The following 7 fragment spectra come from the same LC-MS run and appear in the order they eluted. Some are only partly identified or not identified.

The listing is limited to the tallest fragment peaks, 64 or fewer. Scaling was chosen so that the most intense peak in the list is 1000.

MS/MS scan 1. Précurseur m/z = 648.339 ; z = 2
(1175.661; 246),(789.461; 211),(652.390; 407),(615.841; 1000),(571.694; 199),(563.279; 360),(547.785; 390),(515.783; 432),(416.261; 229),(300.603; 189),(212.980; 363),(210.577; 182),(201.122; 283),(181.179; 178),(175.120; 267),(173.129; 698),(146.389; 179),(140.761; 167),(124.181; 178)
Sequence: TVSAM(ox)HHVLQR as its M+1 isotope
Match probability: 99%
Could also be: n/a
Peak labels: 615.841: parent-64^2+, 173.129: a2, 515.783: y9-64^2+, 652.390: y5, 547.785: y9^2+, 201.122: b2, 175.120: y1, 416.261: y3, 789.461: y6

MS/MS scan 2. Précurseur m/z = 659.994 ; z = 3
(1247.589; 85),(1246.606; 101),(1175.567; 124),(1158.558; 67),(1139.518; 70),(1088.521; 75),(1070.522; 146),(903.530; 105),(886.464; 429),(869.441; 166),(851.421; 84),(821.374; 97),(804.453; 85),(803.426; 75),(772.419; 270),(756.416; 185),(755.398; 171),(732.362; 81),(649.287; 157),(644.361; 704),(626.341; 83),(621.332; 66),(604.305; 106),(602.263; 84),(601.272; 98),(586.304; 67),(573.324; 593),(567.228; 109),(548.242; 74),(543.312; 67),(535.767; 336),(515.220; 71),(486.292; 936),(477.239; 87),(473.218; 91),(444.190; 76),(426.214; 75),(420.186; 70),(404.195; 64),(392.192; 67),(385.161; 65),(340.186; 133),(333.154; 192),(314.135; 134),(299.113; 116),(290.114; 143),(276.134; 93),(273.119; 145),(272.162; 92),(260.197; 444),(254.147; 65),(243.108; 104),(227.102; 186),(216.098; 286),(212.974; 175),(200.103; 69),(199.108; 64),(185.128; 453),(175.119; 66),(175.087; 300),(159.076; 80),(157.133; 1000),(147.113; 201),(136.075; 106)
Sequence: ALSQGFQASW(ox)NQASPEIK
Match probability: 75%
Could also be: none of these, probability 25%
Peak labels: 157.133: a2, 486.292: y4, 644.361: y6, 573.324: y5, 185.128: b2, 260.197: y2, 886.464: y8, 535.767: y9-18^2+, 216.098: internal-SQ, 772.419: y7, 147.113: y1, 333.154: internal-QGF, 227.102: internal-PE, 755.398: y7-17, 869.441: y8-17, 1070.522: y9-18, 273.119: internal-SQG, 290.114: internal-SW(ox), 314.135: internal-SPE, 340.186: internal-PEI, 1175.567: y10, 604.305: b6, 243.108: internal-NQ, 1246.606: y11, 276.134: internal-FQ, 272.162: b3, 732.362: b7, 159.076: internal-AS, 420.186: internal-SQGF, 200.103: internal-QA, 586.304: b6-18, 254.147: b3-18, 404.195: internal-GFQA, 199.108: internal-PE-28

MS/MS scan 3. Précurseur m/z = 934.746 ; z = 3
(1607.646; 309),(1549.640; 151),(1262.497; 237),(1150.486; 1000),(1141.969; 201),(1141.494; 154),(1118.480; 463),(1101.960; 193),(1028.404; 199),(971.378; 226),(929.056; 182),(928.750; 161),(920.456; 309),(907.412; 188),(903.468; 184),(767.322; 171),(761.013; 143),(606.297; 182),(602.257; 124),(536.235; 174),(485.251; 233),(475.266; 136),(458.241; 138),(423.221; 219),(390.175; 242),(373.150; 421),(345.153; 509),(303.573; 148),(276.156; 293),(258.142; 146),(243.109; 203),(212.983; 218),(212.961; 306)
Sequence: QGGFLPGGGSLHSPM(ox)TPHGPDANC(triox)FEK
Match probability: 35%
Could also be: none of these, probability 65%
Peak labels: 1150.486: y22^2+, 1118.480: y22-64^2+, 373.150: b4-17, 1607.646: y14, 276.156: y2, 390.175: b4, 1262.497: y11, 485.251: b5-18, 971.378: y8, 423.221: y3, 243.109: b3, 1141.969: y22-17^2+, 1028.404: y9, 1101.960: y21^2+, 907.412: b19-18^2+, 929.056: parent-17^3+, 928.750: parent-18^3+, 1141.494: y22-18^2+, 258.142: y2-18

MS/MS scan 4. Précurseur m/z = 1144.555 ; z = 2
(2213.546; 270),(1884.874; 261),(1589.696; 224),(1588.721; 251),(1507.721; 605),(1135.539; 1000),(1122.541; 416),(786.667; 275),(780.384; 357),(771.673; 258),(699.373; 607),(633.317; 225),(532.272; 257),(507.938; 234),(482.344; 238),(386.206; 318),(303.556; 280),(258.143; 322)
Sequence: TALQREPGSGFSFEFTEQQK as its M+1 isotope
Match probability: 90%
Could also be: n/a
Peak labels: 1135.539: parent-17^2+, 699.373: b6, 1507.721: b14, 780.384: y6, 258.143: y2-17, 386.206: y3-17, 1884.874: b17, 532.272: y4, 1588.721: y14, 633.317: y5

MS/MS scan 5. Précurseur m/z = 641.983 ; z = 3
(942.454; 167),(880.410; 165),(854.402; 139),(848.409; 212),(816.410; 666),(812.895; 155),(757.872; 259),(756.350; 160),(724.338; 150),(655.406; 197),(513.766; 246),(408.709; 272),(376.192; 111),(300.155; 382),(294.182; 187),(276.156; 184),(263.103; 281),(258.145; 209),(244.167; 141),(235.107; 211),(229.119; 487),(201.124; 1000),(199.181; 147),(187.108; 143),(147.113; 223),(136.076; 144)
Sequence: DLAIQLGM(ox)LDPAEKDEK, carrying a sodium ion in place of a proton (+21.982 Da) at an undetermined site
Match probability: 40%
Could also be: none of these, probability 60%
Peak labels: 201.124: a2, 816.410: y7, 229.119: b2, 300.155: b3, 408.709: y7^2+, 147.113: y1, 848.409: y15^2+, 258.145: y2-18, 276.156: y2, 880.410: b16-18^2+, 756.350: y13^2+, 812.895: y14^2+

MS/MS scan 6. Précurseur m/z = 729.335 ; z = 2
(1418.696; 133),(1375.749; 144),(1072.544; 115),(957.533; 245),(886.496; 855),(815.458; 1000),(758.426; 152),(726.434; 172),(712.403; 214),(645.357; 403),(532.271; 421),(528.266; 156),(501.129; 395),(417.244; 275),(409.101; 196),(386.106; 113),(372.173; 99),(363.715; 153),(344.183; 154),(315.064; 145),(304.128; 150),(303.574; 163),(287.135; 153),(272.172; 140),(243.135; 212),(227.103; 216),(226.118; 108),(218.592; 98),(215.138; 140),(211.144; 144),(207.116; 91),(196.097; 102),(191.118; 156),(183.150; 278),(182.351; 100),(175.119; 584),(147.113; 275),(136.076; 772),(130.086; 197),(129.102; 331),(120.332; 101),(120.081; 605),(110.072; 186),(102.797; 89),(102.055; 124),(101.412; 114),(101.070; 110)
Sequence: YC(triox)ADAAGLLDLER
Match probability: 90%
Could also be: n/a
Peak labels: 815.458: y7, 886.496: y8, 136.076: immonium Y, 175.119: y1, 532.271: y4, 645.357: y5, 501.129: b4, 417.244: y3, 957.533: y9, 243.135: internal-LE, 409.101: internal-C(triox)ADA, 528.266: y10-17^2+, 287.135: y2-17, 315.064: b2, 215.138: internal-LE-28, 102.055: immonium E

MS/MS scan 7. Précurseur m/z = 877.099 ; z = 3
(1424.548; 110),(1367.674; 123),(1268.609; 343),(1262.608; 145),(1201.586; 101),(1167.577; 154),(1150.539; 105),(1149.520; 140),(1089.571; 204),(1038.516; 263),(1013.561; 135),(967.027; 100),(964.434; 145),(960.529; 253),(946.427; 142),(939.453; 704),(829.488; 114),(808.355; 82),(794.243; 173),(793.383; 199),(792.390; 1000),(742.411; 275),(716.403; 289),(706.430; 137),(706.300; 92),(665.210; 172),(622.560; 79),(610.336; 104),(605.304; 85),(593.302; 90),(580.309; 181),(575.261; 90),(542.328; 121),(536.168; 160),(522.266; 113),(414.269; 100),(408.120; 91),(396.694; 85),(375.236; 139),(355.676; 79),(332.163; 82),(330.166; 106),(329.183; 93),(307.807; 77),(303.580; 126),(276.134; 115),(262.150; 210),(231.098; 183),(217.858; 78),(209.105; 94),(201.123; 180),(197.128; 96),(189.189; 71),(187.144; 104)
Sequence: KLTAQEAC(triox)AQGLVTEVFPDGTFQK
Match probability: 85%
Could also be: none of these, probability 15%
Peak labels: 792.390: y7, 939.453: y8, 1268.609: y11, 742.411: b7, 1038.516: y9, 262.150: y4^2+, 231.098: internal-TE, 580.309: y5, 201.123: internal-VT, 1167.577: y10, 1262.608: b12, 964.434: b9, 946.427: b9-18, 1149.520: b11, 1367.674: y12, 542.328: b5, 276.134: internal-FQ, 330.166: internal-VTE, 1150.539: y10-17, 414.269: b4, 408.120: internal-C(triox)AQG, 575.261: b11^2+, 396.694: y7^2+

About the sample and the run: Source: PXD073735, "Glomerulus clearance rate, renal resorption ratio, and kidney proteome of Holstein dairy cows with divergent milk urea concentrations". Source species: Bos taurus. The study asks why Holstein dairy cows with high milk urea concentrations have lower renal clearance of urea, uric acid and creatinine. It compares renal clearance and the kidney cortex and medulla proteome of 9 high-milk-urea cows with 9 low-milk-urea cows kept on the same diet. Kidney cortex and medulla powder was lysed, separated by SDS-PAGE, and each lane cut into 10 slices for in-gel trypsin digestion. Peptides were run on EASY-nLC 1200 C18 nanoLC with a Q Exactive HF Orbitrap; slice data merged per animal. Experimental condition: strain: German Holstein; material: kidney cortex and medulla; medium: total mixed ration, 15% crude protein. Digest: trypsin. Data were collected on Q Exactive HF.